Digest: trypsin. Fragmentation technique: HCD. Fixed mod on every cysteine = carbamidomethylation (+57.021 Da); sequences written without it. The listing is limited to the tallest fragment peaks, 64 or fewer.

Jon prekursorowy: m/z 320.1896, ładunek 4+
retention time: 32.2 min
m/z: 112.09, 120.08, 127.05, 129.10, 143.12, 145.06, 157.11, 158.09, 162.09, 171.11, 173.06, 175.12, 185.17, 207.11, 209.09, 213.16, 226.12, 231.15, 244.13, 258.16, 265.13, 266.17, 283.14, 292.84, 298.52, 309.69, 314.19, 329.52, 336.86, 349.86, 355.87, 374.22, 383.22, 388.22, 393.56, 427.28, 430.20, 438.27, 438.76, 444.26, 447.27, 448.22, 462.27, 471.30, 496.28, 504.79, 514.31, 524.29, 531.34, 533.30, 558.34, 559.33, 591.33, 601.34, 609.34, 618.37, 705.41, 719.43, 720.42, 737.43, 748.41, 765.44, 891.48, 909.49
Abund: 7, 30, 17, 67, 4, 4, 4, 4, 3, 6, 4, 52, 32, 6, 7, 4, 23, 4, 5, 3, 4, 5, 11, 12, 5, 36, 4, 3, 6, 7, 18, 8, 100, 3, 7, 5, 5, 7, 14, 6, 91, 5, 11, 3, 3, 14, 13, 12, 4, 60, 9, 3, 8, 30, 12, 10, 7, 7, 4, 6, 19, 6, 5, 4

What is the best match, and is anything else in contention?
* VLGDKFSSLRR [99%]

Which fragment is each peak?
imm R-17: 112.09
imm F: 120.08
internal LG-28: 143.12
internal GD-28: 145.06
y1-18: 157.11
y1-17: 158.09
internal LG: 171.11
internal GD: 173.06
y1: 175.12
a2: 185.17
b2: 213.16
internal DK: 244.13
y4(2+): 266.17
y7(3+): 298.52
y5(2+): 309.69
y2-17: 314.19
y8(3+): 336.86
y9(3+): 355.87
y6-18(2+): 374.22
y6(2+): 383.22
y10(3+): 393.56
y3-17: 427.28
y7-18(2+): 438.27
y7-17(2+): 438.76
internal SSLR: 444.26
y7(2+): 447.27
internal GDKF: 448.22
b5-17: 496.28
y8(2+): 504.79
y4-17: 514.31
y9-18(2+): 524.29
y4: 531.34
y9(2+): 533.30
y5-17: 601.34
y5: 618.37
y6-17: 748.41
y6: 765.44